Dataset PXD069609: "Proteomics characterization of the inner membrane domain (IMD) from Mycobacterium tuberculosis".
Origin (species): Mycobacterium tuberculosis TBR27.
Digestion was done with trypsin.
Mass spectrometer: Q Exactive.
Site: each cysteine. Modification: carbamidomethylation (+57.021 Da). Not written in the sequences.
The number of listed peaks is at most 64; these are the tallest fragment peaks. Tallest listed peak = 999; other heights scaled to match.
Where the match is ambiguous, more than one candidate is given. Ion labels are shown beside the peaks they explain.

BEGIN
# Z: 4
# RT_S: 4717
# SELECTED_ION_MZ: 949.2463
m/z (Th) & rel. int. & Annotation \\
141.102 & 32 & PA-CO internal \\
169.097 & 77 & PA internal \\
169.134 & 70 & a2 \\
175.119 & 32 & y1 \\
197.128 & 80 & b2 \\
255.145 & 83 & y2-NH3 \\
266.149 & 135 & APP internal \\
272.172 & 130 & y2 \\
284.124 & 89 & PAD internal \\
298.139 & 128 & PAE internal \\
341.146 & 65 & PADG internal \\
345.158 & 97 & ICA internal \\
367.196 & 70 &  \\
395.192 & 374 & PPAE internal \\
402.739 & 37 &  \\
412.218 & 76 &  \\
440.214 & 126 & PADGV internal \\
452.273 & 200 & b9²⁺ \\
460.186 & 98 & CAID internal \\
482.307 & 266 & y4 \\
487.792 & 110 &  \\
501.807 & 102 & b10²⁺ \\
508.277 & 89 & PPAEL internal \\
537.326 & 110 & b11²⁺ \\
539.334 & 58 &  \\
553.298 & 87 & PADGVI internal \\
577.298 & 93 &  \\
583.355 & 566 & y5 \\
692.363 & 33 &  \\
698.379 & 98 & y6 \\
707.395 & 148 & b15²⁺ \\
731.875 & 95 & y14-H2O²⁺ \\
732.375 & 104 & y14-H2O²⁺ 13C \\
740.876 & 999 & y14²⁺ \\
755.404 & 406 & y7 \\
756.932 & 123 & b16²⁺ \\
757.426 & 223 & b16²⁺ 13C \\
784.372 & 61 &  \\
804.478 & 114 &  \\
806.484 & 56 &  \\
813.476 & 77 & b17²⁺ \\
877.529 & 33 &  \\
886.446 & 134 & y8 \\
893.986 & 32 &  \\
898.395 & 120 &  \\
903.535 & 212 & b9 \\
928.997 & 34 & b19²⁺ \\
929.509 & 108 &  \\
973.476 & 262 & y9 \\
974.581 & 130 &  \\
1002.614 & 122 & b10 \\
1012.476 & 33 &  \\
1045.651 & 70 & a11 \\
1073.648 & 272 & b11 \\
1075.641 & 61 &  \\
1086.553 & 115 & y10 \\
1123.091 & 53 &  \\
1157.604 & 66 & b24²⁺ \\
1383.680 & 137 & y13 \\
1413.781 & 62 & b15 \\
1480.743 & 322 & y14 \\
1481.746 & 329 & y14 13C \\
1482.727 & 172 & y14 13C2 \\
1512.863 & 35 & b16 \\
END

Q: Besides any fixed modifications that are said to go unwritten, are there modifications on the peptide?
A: No.

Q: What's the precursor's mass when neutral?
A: 3792.956 Da, the result of (m/z minus 1.00728) times 4.

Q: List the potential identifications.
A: VPPTRPAAIVAPADGVICAIDSAAPPAELSMGDTPLPR
Match probability: 99%
Other possibilities: none

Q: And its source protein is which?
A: Phosphatidylserine decarboxylase proenzyme (psd, P9WHQ5), residues 69 to 106.

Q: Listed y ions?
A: y1, y2, y4, y5, y6, y7, y8, y9, y10, y13 and y14.